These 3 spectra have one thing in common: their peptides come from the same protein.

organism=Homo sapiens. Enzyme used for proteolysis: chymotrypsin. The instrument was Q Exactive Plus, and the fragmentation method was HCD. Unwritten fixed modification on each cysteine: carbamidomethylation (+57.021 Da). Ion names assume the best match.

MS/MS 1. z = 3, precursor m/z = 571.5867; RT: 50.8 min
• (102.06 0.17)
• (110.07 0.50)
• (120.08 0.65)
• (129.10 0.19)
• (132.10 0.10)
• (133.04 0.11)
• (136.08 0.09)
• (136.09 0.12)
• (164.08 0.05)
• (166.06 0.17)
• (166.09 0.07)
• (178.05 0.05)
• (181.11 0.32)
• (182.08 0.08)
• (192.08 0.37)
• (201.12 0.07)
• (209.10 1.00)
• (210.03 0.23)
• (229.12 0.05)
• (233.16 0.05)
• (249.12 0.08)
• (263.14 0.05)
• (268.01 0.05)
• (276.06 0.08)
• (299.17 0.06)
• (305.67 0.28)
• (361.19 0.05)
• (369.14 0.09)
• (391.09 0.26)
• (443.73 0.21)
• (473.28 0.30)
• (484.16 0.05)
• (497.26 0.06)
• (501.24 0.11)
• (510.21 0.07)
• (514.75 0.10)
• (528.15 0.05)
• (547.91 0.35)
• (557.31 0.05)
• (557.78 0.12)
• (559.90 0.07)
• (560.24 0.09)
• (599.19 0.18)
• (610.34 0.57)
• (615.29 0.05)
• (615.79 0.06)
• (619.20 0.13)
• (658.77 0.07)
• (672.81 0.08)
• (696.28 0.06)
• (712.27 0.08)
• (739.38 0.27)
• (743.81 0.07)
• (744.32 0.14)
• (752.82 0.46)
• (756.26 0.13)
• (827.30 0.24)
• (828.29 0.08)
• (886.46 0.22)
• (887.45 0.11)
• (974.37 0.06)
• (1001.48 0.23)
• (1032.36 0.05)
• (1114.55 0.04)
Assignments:
102.06,imm. E
110.07,imm. H
120.08,imm. F
132.10,y1
133.04,imm. C(cam)
181.11,a2
201.12,int. DL-CO
209.10,b2
229.12,int. DL
276.06,int. CD
299.17,y3-H2O
305.67,y5²⁺
361.19,y6-H2O²⁺
369.14,b3
391.09,int. CDD
443.73,y7²⁺
473.28,y4
484.16,b4
501.24,y8²⁺
528.15,int. HCDD
547.91,y13³⁺
557.78,y9²⁺
599.19,b5
610.34,y5
615.29,y10²⁺
615.79,y10²⁺ 13C
672.81,y11²⁺
712.27,b6
739.38,y6
744.32,y12-NH3²⁺
752.82,y12²⁺
827.30,b7
886.46,y7
974.37,b8
1001.48,y8
1114.55,y9
Best candidate: AHCDDLDFEHRQGL - very strong

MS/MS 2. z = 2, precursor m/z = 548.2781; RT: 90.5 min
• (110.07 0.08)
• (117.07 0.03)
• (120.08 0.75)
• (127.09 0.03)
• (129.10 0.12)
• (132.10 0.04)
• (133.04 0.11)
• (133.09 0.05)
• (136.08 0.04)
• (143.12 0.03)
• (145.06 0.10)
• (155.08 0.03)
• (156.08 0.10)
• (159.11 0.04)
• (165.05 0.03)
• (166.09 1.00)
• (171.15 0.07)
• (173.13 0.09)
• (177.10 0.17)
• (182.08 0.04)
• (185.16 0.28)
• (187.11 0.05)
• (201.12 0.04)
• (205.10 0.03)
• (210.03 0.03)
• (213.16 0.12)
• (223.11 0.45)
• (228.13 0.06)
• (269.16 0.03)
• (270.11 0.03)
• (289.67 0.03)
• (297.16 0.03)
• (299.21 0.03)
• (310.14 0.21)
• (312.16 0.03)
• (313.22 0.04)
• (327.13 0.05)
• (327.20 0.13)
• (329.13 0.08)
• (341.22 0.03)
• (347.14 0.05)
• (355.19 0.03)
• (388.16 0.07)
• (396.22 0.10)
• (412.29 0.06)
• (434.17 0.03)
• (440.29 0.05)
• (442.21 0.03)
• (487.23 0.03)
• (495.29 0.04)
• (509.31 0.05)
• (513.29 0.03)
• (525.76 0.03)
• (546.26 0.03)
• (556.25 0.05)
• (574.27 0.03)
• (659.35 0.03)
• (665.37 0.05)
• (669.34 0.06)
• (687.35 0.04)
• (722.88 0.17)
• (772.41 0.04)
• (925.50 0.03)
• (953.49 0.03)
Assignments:
117.07,int. SG-CO
120.08,imm. F
133.04,imm. C(cam)
145.06,int. SG
159.11,int. SV-CO
166.09,y1
185.16,a2
187.11,int. SV
205.10,y2-H2O
213.16,b2
223.11,y2
228.13,int. IGG
299.21,a4
310.14,y3
327.20,b4
329.13,int. CSV-H2O
341.22,int. IGGI
347.14,int. CSV
388.16,int. GGIC
412.29,a5
434.17,int. CSVS
440.29,b5
659.35,a7
669.34,b7-H2O
687.35,b7
Best candidate: VIGGICSVSGF - very strong

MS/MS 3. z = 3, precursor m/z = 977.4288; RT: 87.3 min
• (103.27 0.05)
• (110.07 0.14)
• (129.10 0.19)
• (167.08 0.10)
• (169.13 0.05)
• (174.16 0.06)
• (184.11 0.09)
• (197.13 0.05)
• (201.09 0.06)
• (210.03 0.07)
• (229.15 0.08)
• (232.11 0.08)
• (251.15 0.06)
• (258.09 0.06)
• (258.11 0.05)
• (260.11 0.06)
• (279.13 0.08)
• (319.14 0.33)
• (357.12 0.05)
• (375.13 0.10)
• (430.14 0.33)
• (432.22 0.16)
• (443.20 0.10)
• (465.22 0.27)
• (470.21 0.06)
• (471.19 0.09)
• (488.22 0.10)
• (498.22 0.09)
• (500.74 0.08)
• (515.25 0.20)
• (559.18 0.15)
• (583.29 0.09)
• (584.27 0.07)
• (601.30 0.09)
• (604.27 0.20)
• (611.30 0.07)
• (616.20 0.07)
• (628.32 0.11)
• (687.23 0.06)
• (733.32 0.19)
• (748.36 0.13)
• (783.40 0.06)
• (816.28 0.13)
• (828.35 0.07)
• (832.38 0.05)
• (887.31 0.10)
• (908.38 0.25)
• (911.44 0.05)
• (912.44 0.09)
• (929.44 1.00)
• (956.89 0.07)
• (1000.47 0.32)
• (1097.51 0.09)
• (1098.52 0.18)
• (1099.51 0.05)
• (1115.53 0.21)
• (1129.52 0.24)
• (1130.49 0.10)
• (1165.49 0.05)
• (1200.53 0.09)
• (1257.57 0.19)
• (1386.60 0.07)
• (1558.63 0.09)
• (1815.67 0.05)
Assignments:
110.07,imm. H
169.13,int. PV-CO
197.13,int. PV
201.09,int. AE
232.11,a2
251.15,int. IH
258.09,int. PC
260.11,b2
319.14,y2
357.12,b3-H2O
375.13,b3
430.14,int. PCGD
432.22,y3
465.22,y8²⁺
470.21,b4-H2O
471.19,b4-NH3
488.22,b4
498.22,int. PVEGD
500.74,y9²⁺
559.18,int. PCGDE
583.29,b5-H2O
584.27,b5-NH3
601.30,b5
604.27,y5
611.30,int. PVEGDI
616.20,int. PCGDEG
733.32,y6
783.40,b7-NH3
828.35,b15-H2O²⁺
832.38,y7
908.38,y17²⁺
911.44,y8-H2O
912.44,b8-NH3
929.44,y8
956.89,b18-H2O²⁺
1000.47,y9
1097.51,b10-H2O
1098.52,b10-NH3
1099.51,b21²⁺
1115.53,b10
1129.52,y10
1165.49,y22²⁺
1257.57,y12
1386.60,y13
Best candidate: QMDILKAEGEPCGDEGAEAPVEGDIHY - very strong

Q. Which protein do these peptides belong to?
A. Vesicular inhibitory amino acid transporter (SLC32A1, Q9H598).

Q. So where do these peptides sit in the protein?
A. AHCDDLDFEHRQGL (45-58), QMDILKAEGEPCGDEGAEAPVEGDIHY (59-85), VIGGICSVSGF (498-508).

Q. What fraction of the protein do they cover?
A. 52 of its 525 residues (10%).